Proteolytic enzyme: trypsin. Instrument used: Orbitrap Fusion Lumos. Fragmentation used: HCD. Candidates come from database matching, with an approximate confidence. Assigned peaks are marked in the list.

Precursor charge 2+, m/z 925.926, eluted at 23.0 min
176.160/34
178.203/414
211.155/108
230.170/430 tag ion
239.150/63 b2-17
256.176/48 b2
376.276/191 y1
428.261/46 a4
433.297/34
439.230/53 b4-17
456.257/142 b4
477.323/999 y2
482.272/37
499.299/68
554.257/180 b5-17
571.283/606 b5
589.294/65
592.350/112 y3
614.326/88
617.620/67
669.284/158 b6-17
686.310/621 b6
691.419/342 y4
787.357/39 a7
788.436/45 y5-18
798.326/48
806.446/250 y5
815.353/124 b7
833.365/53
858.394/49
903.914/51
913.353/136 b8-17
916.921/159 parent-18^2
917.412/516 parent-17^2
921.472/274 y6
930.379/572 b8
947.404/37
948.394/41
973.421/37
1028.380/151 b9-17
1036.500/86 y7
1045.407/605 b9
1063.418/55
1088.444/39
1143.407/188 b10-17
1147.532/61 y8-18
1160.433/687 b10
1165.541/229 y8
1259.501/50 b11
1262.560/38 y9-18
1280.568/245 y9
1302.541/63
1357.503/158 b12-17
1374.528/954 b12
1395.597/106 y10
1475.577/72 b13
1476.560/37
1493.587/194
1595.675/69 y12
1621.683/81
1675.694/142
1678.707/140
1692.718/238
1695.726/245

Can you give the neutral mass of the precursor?
Neutral mass = 2 × (m/z − 1.00728) = 1849.837 Da.

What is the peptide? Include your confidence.
RVAEDDEDDDVDTK[TMT6plex]
How sure: 99%

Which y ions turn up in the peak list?
y1, y2, y3, y4, y5, y6, y7, y8, y9, y10 and y12.

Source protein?
Prothymosin alpha (Ptma, P26350), residues 90 to 103; the same sequence is also encoded elsewhere (other genes: 1).